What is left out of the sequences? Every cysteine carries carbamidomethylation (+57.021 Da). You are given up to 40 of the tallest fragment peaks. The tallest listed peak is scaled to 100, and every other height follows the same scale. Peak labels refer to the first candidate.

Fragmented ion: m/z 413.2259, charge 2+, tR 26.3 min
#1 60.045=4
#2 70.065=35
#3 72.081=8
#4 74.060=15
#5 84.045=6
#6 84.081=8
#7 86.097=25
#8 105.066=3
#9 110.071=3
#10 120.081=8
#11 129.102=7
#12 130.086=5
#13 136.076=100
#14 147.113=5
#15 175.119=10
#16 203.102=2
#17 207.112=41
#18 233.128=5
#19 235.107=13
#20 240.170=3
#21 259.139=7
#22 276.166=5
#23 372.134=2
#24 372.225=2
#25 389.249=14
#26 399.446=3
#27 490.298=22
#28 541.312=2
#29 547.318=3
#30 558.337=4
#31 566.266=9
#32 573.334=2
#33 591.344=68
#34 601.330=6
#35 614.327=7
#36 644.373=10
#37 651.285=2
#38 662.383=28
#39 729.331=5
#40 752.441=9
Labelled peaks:
y1 175.12
y2 276.17
y3 389.25
y4 490.30
y5 591.34
y6 662.38
b2 235.11
y2-NH3 259.14
y3-NH3 372.23
y5-H2O 573.33
y6-H2O 644.37
a2 207.11
int(TT) 203.10
T immonium 74.06
L/I immonium 86.10
Y immonium 136.08
Likeliest peptide: YATTLTR, very high, 99%
PTMs: none
Calculated monoisotopic mass: 824.4392 Da
Precursor error: -2.4 ppm
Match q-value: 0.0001
Order taken from the database: none

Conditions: The sample was prepared from Schistosoma mansoni. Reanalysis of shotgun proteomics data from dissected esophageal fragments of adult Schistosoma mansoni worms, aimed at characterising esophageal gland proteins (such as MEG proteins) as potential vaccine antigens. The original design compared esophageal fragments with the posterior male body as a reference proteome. Digest: trypsin. Measured on Q Exactive HF.